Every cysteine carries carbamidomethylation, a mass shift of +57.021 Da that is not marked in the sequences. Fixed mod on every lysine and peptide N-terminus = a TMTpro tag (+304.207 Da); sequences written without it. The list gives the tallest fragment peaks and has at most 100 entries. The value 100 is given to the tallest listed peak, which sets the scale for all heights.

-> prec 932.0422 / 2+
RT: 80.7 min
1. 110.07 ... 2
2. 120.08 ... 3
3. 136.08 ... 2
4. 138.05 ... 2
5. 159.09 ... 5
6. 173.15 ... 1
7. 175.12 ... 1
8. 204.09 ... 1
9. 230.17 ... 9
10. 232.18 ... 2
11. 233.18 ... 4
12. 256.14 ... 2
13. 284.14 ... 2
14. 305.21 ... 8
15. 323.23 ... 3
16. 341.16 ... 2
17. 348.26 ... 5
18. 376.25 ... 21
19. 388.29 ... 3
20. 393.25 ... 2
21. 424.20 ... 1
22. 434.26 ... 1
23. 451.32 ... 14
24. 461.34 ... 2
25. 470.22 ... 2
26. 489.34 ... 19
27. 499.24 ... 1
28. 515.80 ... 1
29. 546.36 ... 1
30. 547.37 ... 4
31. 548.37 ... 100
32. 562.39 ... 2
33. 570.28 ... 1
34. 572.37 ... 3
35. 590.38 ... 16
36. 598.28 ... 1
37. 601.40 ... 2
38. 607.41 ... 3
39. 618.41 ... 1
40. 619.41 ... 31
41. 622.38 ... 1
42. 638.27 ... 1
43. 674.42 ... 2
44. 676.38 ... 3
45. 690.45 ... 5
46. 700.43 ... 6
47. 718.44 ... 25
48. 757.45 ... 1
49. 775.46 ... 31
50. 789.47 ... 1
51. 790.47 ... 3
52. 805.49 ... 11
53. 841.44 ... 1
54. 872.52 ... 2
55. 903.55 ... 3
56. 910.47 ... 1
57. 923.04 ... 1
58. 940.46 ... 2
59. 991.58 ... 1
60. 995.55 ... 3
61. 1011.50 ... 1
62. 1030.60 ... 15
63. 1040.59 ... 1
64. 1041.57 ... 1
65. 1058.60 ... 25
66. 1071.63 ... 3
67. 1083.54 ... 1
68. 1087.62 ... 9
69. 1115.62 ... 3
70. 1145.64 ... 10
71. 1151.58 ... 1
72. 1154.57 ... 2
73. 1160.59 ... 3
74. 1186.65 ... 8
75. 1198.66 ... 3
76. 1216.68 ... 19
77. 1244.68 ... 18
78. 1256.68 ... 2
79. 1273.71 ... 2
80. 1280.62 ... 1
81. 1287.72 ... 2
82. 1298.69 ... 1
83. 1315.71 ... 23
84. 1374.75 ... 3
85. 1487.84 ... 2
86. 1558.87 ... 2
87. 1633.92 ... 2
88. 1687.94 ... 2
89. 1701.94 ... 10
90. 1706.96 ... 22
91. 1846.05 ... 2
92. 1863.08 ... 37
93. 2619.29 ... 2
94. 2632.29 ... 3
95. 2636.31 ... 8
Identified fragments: 451.32 y(1); 548.37 y(2); 619.41 y(3); 805.49 y(4); 991.58 y(5); 1145.64 y(7); 1273.71 y(8); 1374.75 y(9); 1487.84 y(10); 376.25 b(1); 489.34 b(2); 590.38 b(3); 718.44 b(4); 775.46 b(5); 872.52 b(6); 1058.60 b(7); 1244.68 b(8); 1315.71 b(9); 601.40 y(3)-H2O; 1256.68 y(8)-NH3; 572.37 b(3)-H2O; 700.43 b(4)-H2O; 757.45 b(5)-H2O; 1040.59 b(7)-H2O; 1041.57 b(7)-NH3; 1298.69 b(9)-NH3; 348.26 a(1); 461.34 a(2); 562.39 a(3); 690.45 a(4); 1030.60 a(7); 1216.68 a(8); 1287.72 a(9); 923.04 precursor-H2O^2; 1863.08 precursor; 256.14 int. PW-CO; 284.14 int. PW; 341.16 int. GPW; 470.22 int. PWW; 159.09 immonium W; 305.21 tag ion
Potential peptides:
- ALTQGPWWAPK: almost certain, 99%
Elemental formula: C77[13C]14H137N17[15N]4O20
Share of listed intensity explained: 75%
Cleavages seen: 10 of 10
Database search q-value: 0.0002
From protein: Phosphoinositide phospholipase C (Plcd1, A0A8I5Y0I7)
Protein positions: 619-629
Protein's organism: Rattus norvegicus
Neutral mass: 1862.070 Da
Stretches of unproven order: none

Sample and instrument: Organism: Rattus norvegicus. Recorded for this sample: material: hippocampus; time: young adult (8 weeks old at start); tmt mix: ethanol gavage and water gavage rats; fraction: 21. The protease used was trypsin. The data come from Q Exactive HF.